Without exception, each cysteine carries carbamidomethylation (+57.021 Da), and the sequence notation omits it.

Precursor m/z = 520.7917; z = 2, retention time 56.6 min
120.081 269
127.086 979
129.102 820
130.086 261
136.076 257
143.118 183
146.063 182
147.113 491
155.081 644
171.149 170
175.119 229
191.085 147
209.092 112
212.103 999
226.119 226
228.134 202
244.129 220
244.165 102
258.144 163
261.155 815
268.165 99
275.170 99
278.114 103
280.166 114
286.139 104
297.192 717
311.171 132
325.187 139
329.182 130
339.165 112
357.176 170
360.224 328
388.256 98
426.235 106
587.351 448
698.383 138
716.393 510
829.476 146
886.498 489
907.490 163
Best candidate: GPGLEGGLVNK (99%)
Chemical formula: C45H77N13O15 | Precursor mass error: +2.5 ppm | Explained intensity: 73% | Source protein: Filamin-C (FLNC, Q14315) | Neutral mass: 1039.569 Da | Order not fixed by the main ion series: G1-P2, G6-L8
Fragment ions:
120.081 269 ?
127.086 979 a2
129.102 820 y1-H2O
130.086 261 y1-NH3
136.076 257 ?
143.118 183 ?
146.063 182 ?
147.113 491 y1
155.081 644 b2
171.149 170 ?
175.119 229 ?
191.085 147 ?
209.092 112 ?
212.103 999 b3
226.119 226 ?
228.134 202 int(GGL)
244.129 220 y2-NH3
244.165 102 ?
258.144 163 ?
261.155 815 y2
268.165 99 int(PGL)
275.170 99 ?
278.114 103 ?
280.166 114 ?
286.139 104 ?
297.192 717 a4
311.171 132 ?
325.187 139 b4
329.182 130 ?
339.165 112 ?
357.176 170 int(GLEG)
360.224 328 y3
388.256 98 ?
426.235 106 ?
587.351 448 y6
698.383 138 y7-H2O
716.393 510 y7
829.476 146 y8
886.498 489 y9
907.490 163 ?

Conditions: Derived from Homo sapiens. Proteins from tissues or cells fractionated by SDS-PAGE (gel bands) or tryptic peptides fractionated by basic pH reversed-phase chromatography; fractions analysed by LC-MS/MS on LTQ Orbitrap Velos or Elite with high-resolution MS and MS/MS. Sample details: clinical group: histologically normal; time: adult; material: rectum; extract: basic reversed-phase peptide fractionation; method: basic reversed-phase fractionation, LTQ Orbitrap Elite; fraction: 14. Ions fragmented via HCD.